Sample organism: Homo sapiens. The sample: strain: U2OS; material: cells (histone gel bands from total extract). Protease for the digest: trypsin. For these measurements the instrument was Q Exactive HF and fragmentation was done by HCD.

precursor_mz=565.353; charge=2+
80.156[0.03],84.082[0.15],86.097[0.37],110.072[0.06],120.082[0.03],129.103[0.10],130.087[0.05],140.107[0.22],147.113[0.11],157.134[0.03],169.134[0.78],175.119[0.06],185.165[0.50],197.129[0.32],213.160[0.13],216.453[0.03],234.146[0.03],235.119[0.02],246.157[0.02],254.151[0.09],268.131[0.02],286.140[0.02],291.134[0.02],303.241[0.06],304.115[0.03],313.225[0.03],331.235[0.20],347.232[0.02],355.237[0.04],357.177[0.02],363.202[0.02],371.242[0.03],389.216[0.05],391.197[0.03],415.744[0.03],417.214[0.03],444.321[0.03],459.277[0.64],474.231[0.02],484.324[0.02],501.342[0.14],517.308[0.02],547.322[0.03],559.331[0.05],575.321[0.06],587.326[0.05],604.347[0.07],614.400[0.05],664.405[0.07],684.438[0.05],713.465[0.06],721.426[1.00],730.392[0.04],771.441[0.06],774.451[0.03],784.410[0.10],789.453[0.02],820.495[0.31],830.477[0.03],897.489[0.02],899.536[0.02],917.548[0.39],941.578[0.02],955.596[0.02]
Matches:
1. LVPVGYGIK(+56.03)K (90%)
Modified residues: propionylation on K9; Theoretical neutral mass: 1128.6907 Da; Explained intensity: 76%; Protein: Elongation factor 1-beta (EEF1B2, P24534)
Peak assignments:
721.43 y6
169.13 internal-VP-28
459.28 y8^2
185.17 a2
917.55 y8
86.10 L/I immonium
197.13 internal-VP
820.50 y7
331.24 y2
84.08 K-17 immonium
501.34 y4
213.16 b2
147.11 y1
129.10 y1-18
254.15 internal-PVG
664.41 y5
130.09 y1-17
355.24 internal-GIK(+56.03)
417.21 internal-PVGY
444.32 y3
391.20 internal-GYGI
313.23 y2-18